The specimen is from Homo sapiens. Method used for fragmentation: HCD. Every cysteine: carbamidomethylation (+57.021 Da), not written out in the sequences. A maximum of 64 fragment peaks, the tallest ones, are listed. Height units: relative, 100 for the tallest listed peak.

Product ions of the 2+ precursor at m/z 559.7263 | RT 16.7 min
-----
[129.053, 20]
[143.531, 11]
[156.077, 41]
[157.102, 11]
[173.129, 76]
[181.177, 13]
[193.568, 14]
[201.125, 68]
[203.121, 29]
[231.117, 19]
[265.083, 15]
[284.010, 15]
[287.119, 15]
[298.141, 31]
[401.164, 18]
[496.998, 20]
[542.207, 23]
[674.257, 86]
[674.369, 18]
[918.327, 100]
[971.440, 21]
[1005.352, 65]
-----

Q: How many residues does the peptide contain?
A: It contains 10 residues.

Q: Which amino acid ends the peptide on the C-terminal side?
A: Histidine, written H.

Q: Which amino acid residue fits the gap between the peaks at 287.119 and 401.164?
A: Gap: 114.045 | Match: asparagine (N) | Residue mass: 114.043

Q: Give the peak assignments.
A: y1+ +H (156.08), y2+ +M (287.12), y3+ +N (401.16), y6+ +DGT (674.26), y8+ +DE (918.33), y9+ +S (1005.35), b2+ +LS (201.13), b3-H2O+ (298.14), b5-H2O+ (542.21), a2+ (173.13)

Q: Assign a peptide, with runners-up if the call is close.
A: LSDEDGTNMH
P(correct): 99%

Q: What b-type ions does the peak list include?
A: b2.

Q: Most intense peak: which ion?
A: The annotation at m/z 918.327 is y8+, which stands for the last 8 residues (DEDGTNMH), charge 1+.